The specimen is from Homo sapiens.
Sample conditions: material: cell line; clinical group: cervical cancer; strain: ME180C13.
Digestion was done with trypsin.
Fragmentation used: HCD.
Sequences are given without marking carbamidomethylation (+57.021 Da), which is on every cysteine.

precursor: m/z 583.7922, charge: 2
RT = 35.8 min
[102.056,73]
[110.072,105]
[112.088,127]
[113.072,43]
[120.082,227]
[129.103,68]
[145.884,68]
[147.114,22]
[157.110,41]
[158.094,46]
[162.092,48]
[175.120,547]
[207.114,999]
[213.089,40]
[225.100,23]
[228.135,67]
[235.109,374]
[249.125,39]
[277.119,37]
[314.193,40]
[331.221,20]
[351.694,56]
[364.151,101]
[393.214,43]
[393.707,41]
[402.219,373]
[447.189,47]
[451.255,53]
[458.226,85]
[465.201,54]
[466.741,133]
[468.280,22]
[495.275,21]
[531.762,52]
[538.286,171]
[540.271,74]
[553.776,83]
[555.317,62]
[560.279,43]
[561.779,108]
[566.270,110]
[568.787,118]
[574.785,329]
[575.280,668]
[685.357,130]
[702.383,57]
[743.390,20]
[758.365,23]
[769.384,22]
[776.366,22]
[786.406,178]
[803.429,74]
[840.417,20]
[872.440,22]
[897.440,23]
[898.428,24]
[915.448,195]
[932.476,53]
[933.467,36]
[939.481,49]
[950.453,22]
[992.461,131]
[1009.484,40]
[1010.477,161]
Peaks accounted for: 102.056 immonium E, 110.072 immonium H, 112.088 immonium R-NH3, 120.082 immonium F, 157.110 y(1)-H2O+, 158.094 y(1)-NH3+, 175.120 y(1)+, 207.114 a(2)+, 225.100 SH internal, 235.109 b(2)+, 249.125 TF internal, 277.119 FE internal, 314.193 y(2)-NH3+, 331.221 y(2)+, 351.694 y(5)++, 364.151 b(3)+, 393.214 y(6)-H2O++, 393.707 y(6)-NH3++, 402.219 y(6)++, 447.189 b(4)-H2O+, 451.255 y(3)-NH3+, 458.226 y(7)-NH3++, 465.201 b(4)+, 466.741 y(7)++, 468.280 y(3)+, 531.762 y(8)-NH3++, 538.286 y(4)-NH3+, 540.271 y(8)++, 555.317 y(4)+, 574.785 parent-H2O++, 575.280 parent-NH3++, 685.357 y(5)-NH3+, 702.383 y(5)+, 786.406 y(6)-NH3+, 803.429 y(6)+, 915.448 y(7)-NH3+, 932.476 y(7)+, 992.461 b(8)+
ID: SFETFSHRR (firm, 99%)
Modifications: none; Protein match: Aldehyde dehydrogenase, dimeric NADP-preferring (ALDH3A1, P30838); Position in protein: 418-426; Organism: Homo sapiens; Precursor neutral mass: 1165.570 Da; Order taken from the database: none